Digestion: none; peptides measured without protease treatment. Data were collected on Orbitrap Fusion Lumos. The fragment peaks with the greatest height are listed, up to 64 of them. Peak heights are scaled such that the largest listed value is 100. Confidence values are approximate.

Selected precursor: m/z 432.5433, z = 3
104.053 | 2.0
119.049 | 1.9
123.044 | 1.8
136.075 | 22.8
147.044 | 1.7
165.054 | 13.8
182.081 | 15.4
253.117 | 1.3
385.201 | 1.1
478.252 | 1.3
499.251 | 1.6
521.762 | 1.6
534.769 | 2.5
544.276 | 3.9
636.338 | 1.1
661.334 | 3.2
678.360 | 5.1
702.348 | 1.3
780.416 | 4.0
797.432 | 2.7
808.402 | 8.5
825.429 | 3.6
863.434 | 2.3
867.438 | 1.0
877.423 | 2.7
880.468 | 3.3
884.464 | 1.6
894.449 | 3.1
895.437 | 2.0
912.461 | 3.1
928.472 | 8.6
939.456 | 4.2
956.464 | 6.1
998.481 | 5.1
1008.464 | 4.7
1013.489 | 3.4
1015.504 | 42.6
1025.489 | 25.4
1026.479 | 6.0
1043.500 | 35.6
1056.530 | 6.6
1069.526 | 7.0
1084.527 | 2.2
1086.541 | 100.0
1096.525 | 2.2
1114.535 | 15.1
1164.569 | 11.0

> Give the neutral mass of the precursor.
Result 1294.608 Da; calc: (m/z − 1.00728) × 3.

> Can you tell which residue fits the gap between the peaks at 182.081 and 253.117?
Taking the difference yields 71.036, in agreement with alanine (A), residue mass 71.037.

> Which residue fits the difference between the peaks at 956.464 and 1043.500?
The observed gap, 87.036, agrees with the residue mass of serine (S), 87.032.

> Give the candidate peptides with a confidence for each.
MPRHRFMSAY (confidence 99%)

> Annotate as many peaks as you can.
104.053 -> imm. M; 136.075 -> imm. Y; 182.081 -> y1; 253.117 -> y2; 385.201 -> b3; 661.334 -> b5-NH3; 678.360 -> b5; 797.432 -> a6; 808.402 -> b6-NH3; 825.429 -> b6; 928.472 -> a7; 956.464 -> b7; 1015.504 -> a8; 1025.489 -> b8-H2O; 1026.479 -> b8-NH3; 1043.500 -> b8; 1086.541 -> a9; 1096.525 -> b9-H2O; 1114.535 -> b9; 1164.569 -> y9